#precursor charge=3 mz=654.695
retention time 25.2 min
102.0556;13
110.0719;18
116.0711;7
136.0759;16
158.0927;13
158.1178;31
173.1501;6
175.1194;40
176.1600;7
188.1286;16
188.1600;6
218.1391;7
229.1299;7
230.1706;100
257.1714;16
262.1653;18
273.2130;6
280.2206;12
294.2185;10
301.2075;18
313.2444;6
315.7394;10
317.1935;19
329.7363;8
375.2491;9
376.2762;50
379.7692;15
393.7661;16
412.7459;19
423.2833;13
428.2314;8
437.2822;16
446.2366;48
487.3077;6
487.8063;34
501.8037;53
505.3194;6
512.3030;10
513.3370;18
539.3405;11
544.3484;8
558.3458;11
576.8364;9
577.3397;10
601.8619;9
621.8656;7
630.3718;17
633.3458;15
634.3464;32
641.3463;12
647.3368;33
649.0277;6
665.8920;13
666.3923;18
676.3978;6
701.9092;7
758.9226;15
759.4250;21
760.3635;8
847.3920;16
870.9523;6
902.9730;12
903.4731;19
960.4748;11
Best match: (tmt)-K(tmt)AQSELSGAADEAAR
How sure: 0.99
Modified residues: a TMT 6/10/11-plex tag on the N-terminus and a TMT 6/10/11-plex tag on K1
Calculated monoisotopic mass: 1961.0584 Da
Intensity explained: 46%
Observed mass: 1961.063 Da
Cleavage: one end was not made by the enzyme
Fragment annotation: {"E immonium": 102.0556, "y1-17": 158.0927, "y1": 175.1194, "y2-17": 229.1299, "whole tag": 230.1706, "b1^2": 294.2185, "y3": 317.1935, "b2^2": 329.7363, "b3^2": 393.7661, "b4^2": 437.2822, "y4": 446.2366, "b5^2": 501.8037, "b6^2": 558.3458, "b7^2": 601.8619, "b8-17^2": 621.8656, "b8^2": 630.3718, "b9^2": 665.8920, "b9^2 13C": 666.3923, "b11^2": 758.9226, "b11^2 13C": 759.4250, "y8": 760.3635, "y9": 847.3920, "y10": 960.4748}

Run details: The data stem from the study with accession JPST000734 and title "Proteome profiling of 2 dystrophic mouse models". Species sampled: Mus musculus. Recorded for this sample: strain: C57BL/6 background; material: tibialis anterior muscle; health: mixed: healthy and Duchenne muscular dystrophy models; time: 16 weeks of age; multiplexed genotypes: wild type, mdx, mdx52 (3 mice each); fraction: IEF fraction 61. The proteins had been digested by trypsin. Instrument used: Q Exactive. Fragmentation used: HCD.